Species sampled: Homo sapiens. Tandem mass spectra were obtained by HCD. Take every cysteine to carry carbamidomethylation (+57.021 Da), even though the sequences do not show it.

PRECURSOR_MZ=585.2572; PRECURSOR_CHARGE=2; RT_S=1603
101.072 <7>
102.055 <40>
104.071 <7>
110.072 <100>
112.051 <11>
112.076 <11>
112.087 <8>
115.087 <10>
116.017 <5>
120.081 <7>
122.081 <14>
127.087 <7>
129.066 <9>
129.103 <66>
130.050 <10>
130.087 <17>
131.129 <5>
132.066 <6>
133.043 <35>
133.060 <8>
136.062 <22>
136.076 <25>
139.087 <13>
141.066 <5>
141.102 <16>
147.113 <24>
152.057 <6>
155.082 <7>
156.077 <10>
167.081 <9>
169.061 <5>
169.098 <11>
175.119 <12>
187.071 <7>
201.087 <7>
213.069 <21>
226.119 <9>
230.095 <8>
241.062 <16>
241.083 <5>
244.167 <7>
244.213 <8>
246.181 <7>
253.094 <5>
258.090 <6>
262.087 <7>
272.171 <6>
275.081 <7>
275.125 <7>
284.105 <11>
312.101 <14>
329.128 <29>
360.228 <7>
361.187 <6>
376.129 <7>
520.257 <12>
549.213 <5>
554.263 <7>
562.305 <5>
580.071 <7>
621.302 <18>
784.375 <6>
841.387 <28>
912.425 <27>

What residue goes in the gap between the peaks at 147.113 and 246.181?
The spacing of 99.068 matches valine (V), whose residue mass is 99.068.

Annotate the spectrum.
147.11 -> y1 +K, 246.18 -> y2 +V, 360.23 -> y3 +N, 520.26 -> y4 +C, 621.30 -> y5 +T, 841.39 -> y7 +GY, 912.43 -> y8 +A, 258.09 -> b2 +CP, 329.13 -> b3 +A, 549.21 -> b5 +GY, 129.10 -> y1-H2O, 130.09 -> y1-NH3, 133.04 -> a1, 230.10 -> a2, 226.12 -> int(PAG), 376.13 -> int(TCN), 136.08 -> imm(Y)

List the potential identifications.
CPAGYTCNVK
Estimated probability: 0.99

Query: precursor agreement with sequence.
The theoretical m/z is 585.2575, which gives an error of -0.6 ppm.

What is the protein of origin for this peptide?
Progranulin (GRN, P28799), residues 482 to 491.